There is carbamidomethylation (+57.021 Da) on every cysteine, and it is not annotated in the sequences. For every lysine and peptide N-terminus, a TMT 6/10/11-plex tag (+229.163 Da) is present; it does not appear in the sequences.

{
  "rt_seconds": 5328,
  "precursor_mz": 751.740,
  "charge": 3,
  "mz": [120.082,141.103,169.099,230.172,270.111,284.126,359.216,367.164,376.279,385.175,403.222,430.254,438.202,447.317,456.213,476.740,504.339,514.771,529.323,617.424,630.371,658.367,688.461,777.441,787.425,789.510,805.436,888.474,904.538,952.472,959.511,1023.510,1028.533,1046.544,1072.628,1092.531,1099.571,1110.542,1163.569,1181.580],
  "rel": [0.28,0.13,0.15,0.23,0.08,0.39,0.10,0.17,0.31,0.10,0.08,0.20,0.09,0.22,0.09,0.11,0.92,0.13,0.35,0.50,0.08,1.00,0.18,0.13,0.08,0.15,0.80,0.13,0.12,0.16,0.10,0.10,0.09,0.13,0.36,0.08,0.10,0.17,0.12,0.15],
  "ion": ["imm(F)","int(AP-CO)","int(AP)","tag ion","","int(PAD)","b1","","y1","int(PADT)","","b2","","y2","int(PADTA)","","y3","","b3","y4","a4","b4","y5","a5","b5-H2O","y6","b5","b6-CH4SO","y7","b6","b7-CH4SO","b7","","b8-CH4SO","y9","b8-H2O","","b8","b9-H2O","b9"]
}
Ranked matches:
#1 EAVEFM[Oxidation]ASAPADTALGAK [high, 99%]
PTMs: oxidation on M6; Theoretical neutral mass: 2252.1764 Da; Matched intensity: 90%; Cleavages seen: 16 of 17; Organism: Desulfitobacterium hafniense; Precursor neutral mass: 2252.198 Da

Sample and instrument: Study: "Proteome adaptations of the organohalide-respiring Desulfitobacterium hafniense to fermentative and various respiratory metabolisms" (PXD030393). The sample material stems from Desulfitobacterium hafniense DCB-2. Sample conditions: strain: DCB-2; material: cells; extract: OFF-Gel peptide fraction; fraction: 01. Enzyme used for proteolysis: trypsin. The spectra come from Orbitrap Fusion Lumos, and fragmentation was by HCD.